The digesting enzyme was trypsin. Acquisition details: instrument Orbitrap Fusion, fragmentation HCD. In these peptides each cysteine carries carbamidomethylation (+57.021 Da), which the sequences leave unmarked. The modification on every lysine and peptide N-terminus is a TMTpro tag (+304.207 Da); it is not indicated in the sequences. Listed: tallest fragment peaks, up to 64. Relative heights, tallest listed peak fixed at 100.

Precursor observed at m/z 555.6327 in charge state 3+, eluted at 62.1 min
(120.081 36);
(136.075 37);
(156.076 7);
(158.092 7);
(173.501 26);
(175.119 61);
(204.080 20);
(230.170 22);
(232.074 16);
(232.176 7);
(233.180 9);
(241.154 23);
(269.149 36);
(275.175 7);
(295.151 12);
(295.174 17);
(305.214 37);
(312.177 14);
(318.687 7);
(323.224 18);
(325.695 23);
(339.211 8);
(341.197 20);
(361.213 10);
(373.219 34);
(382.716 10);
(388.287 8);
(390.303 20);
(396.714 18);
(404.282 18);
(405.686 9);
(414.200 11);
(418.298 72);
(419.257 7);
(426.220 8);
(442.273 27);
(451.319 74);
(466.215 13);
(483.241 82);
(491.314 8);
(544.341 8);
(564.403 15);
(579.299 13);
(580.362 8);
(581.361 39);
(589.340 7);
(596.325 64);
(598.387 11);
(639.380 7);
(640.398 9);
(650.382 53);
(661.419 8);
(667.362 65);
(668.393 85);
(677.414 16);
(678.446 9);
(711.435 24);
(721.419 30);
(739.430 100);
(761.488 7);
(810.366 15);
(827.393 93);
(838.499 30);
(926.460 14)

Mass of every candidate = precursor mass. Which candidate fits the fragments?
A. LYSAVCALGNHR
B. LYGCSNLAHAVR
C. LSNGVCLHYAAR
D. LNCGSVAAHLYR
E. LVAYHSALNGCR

A fits best. Ion types: b and y; matched: 14 for A, 3 for B, 2 for C, 2 for D and 2 for E.

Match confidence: 99%
Fragment annotation: imm(Y) (136.075), y(1)-NH3+ (158.092), y(1)+ (175.119), internal CA-CO (204.080), internal CA (232.074), y(2)-NH3+ (295.151), tag ion (305.214), y(2)+ (312.177), a(1)+ (390.303), y(7)-NH3++ (405.686), y(7)++ (414.200), b(1)+ (418.298), y(3)+ (426.220), y(4)-NH3+ (466.215), y(4)+ (483.241), y(5)-NH3+ (579.299), b(2)+ (581.361), y(5)+ (596.325), a(3)+ (640.398), b(3)-H2O+ (650.382), y(6)+ (667.362), b(3)+ (668.393), a(4)+ (711.435), b(4)-H2O+ (721.419), b(4)+ (739.430), y(7)-NH3+ (810.366), y(7)+ (827.393), b(5)+ (838.499), y(8)+ (926.460)